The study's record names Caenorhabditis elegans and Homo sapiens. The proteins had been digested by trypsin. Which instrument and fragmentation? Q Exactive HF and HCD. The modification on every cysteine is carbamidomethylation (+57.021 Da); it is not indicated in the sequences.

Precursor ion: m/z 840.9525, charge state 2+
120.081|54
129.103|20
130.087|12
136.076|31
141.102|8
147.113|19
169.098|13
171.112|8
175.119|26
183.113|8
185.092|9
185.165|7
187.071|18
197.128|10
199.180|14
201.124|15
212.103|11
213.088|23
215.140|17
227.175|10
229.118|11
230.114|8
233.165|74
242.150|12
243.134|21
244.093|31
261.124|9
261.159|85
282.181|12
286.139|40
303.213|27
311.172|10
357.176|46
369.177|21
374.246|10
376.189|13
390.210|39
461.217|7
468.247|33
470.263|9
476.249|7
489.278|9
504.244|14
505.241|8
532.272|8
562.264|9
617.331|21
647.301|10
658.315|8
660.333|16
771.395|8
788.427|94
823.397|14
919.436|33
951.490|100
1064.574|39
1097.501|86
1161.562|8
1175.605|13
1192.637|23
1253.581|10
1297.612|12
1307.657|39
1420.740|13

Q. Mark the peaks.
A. 147.113: y1; 303.213: y2; 788.427: y7; 951.490: y8; 476.249: y8++; 1064.574: y9; 1192.637: y10; 1307.657: y11; 1420.740: y12; 261.159: b2; 374.246: b3; 489.278: b4; 617.331: b5; 129.103: y1-H2O; 130.087: y1-NH3; 771.395: y7-NH3; 1175.605: y10-NH3; 233.165: a2; 201.124: internal ID-CO; 229.118: internal ID; 242.150: internal QI; 244.093: internal DQ; 261.124: internal YP; 357.176: internal IDQ; 376.189: internal FID; 470.263: internal IDQI; 504.244: internal FIDQ; 120.081: imm F; 136.076: imm Y

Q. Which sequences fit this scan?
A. LFIDQIYPTATDRK
P(correct): 99%